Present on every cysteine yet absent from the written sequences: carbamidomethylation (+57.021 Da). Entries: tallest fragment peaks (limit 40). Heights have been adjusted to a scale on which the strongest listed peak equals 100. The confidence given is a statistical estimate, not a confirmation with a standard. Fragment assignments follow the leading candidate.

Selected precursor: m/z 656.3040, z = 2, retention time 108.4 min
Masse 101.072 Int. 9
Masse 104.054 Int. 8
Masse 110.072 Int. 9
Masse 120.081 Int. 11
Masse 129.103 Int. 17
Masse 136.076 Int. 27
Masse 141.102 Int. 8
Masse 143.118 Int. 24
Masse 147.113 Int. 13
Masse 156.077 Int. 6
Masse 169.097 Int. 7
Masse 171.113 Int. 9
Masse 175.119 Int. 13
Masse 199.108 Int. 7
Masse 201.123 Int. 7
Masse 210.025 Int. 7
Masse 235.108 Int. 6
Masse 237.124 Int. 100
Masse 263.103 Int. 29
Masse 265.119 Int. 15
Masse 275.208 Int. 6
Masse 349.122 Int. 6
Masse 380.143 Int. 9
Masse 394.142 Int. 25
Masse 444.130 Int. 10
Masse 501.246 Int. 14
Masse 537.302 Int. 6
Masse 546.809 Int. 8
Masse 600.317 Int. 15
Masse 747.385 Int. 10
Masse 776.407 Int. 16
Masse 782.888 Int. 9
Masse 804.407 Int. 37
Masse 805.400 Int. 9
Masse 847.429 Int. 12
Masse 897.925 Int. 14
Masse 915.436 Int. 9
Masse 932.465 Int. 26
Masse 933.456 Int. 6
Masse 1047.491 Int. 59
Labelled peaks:
ion	m/z
y1 +R	175.12
y3 +YY	501.25
y4 +V	600.32
y5 +F	747.39
y6 +G	804.41
y7 +Q	932.47
y8 +D	1047.49
b2 +TY	265.12
b3 +D	380.14
y7-NH3	915.44
a2	237.12
imm Q	101.07
imm F	120.08
imm Y	136.08
Proposed sequence: TYDQGFVYYR
Est. probability: 99%
Other possibilities: none
Mods: none | Molecular formula: C62H82N14O18 | Bonds covered: 7 of 9 | Taxon: Homo sapiens

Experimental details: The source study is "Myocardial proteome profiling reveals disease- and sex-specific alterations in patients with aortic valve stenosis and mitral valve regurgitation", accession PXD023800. Sample origin: Homo sapiens. The sample: run type: pooled QC; method: Q Exactive HF-X, label-free data-dependent acquisition, unfractionated. Proteolytic enzyme: trypsin. Fragmentation method: HCD.